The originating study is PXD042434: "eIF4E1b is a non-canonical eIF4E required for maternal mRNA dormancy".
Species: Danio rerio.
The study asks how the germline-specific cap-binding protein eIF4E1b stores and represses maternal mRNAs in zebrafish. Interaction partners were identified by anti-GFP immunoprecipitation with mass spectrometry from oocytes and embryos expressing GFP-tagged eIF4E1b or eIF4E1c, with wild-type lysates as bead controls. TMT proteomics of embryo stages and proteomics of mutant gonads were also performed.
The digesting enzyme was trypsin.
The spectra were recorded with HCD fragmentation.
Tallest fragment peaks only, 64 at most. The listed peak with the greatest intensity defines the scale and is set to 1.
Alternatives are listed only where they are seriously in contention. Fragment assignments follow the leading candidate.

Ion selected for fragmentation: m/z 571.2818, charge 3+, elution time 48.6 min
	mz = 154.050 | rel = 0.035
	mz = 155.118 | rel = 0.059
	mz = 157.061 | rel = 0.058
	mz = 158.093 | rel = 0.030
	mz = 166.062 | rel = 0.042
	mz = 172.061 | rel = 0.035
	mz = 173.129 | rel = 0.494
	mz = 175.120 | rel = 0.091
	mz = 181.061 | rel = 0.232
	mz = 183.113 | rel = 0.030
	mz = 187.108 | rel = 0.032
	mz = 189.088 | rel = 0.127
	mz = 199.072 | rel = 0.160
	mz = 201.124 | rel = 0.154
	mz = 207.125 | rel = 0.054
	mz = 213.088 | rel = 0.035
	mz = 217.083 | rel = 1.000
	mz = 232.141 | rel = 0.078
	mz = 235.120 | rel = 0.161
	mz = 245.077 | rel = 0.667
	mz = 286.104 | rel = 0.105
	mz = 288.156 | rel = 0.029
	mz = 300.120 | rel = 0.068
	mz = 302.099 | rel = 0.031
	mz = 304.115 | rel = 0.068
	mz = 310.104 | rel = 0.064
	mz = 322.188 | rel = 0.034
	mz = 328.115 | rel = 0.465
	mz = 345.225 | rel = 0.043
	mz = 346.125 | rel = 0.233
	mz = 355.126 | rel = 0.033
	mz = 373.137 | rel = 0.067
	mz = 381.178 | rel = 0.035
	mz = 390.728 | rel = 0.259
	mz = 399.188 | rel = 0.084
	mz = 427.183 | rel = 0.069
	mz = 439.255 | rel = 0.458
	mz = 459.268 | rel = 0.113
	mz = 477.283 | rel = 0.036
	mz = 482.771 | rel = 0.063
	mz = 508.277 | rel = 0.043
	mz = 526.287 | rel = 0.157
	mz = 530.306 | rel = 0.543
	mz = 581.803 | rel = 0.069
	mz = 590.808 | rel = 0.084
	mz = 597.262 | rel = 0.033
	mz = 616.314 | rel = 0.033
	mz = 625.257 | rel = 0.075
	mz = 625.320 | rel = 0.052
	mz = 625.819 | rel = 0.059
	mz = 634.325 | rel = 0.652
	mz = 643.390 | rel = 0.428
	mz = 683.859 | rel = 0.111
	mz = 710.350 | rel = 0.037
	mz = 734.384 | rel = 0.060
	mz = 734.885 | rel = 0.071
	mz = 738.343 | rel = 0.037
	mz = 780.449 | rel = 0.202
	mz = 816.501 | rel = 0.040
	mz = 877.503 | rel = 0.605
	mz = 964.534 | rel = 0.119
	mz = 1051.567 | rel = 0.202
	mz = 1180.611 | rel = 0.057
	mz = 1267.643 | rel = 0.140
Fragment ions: 158.093 y1-NH3 | 173.129 int(TV-CO) | 175.120 y1 | 183.113 int(TV-H2O) | 187.108 int(VS) | 201.124 int(TV) | 207.125 int(PH-CO) | 217.083 a2 | 232.141 y2 | 235.120 int(PH) | 245.077 b2 | 286.104 int(SES-H2O) | 288.156 int(TVS) | 304.115 int(SES) | 322.188 int(HIA) | 328.115 b3-H2O | 345.225 y3 | 346.125 b3 | 390.728 y7^2+ | 427.183 b4-H2O | 439.255 y8^2+ | 459.268 y4 | 482.771 y9^2+ | 526.287 y10^2+ | 530.306 y5 | 581.803 y11-H2O^2+ | 590.808 y11^2+ | 625.320 y12-H2O^2+ | 625.819 y12-H2O^2+ M+1 | 634.325 y12^2+ | 643.390 y6 | 683.859 y13^2+ | 734.384 y14^2+ | 734.885 y14^2+ M+1 | 780.449 y7 | 877.503 y8 | 964.534 y9 | 1051.567 y10 | 1180.611 y11 | 1267.643 y12
Ranking:
* DETVSESSPHIANIGR | secure
Mods: none
Elemental formula: C70H114N22O28
Explained intensity: 85%
Bond coverage: 14 of 15
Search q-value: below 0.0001
Protein match: F-actin-capping protein subunit beta (capzb, A0A8M3AUB3)
Location: 200-215
Measured neutral mass: 1710.824 Da